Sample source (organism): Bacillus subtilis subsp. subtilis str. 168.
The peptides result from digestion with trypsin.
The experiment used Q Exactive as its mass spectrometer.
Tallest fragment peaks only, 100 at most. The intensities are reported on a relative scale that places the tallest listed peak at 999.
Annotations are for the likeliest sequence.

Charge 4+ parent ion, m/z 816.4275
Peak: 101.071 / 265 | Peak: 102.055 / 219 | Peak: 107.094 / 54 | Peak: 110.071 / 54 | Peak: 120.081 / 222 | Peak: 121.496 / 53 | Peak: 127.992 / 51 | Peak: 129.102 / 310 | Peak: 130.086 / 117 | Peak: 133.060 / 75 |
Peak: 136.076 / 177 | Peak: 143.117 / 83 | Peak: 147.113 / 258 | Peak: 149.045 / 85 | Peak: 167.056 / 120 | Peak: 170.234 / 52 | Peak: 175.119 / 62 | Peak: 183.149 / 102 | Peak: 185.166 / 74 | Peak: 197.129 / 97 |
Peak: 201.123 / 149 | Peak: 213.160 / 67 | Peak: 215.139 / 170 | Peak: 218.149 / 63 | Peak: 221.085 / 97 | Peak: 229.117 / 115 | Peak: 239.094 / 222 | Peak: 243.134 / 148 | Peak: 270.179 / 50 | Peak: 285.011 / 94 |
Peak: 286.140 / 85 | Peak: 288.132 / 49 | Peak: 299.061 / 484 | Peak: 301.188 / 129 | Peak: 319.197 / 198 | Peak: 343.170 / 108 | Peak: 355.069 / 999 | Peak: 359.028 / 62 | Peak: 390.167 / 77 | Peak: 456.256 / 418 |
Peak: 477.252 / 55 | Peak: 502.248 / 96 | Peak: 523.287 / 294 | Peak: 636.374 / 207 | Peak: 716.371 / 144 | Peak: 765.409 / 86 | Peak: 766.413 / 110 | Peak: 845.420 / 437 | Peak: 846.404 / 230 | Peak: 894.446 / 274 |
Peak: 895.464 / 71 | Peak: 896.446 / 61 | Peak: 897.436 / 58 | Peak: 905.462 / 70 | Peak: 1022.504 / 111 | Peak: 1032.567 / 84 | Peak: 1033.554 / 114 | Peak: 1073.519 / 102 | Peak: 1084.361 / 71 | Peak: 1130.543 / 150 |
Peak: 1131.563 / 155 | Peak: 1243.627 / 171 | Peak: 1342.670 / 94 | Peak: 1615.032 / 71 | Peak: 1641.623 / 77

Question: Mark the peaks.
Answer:
- 101.071: imm. Q
- 102.055: imm. E
- 120.081: imm. F
- 129.102: y1-H2O
- 130.086: y1-NH3
- 136.076: imm. Y
- 147.113: y1
- 185.166: internal-IV-CO
- 201.123: y2-NH3
- 213.160: internal-IV
- 215.139: internal-EI-CO
- 218.149: y2
- 229.117: internal-DL
- 243.134: internal-EI
- 270.179: internal-GIV
- 286.140: internal-IDG
- 301.188: y3-H2O
- 319.197: y3
- 343.170: b3
- 390.167: internal-PYE
- 456.256: b4
- 523.287: y5
- 636.374: y6
- 716.371: b6
- 765.409: y7
- 845.420: b7
- 894.446: y8
- 895.464: y16-H2O(2+)
- 1022.504: y9
- 1073.519: b9
- 1130.543: b10
- 1243.627: b11

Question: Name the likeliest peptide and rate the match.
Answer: RADLPYEIDGIVIKVDSLDQQEELGFTAK
Probability: 99%

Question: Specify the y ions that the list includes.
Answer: y1, y2, y3, y5, y6, y7, y8 and y9.

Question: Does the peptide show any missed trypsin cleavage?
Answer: Count: 2. Location: after R1 and K14.

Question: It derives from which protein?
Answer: DNA ligase (ligA, O31498), residues 273 to 301.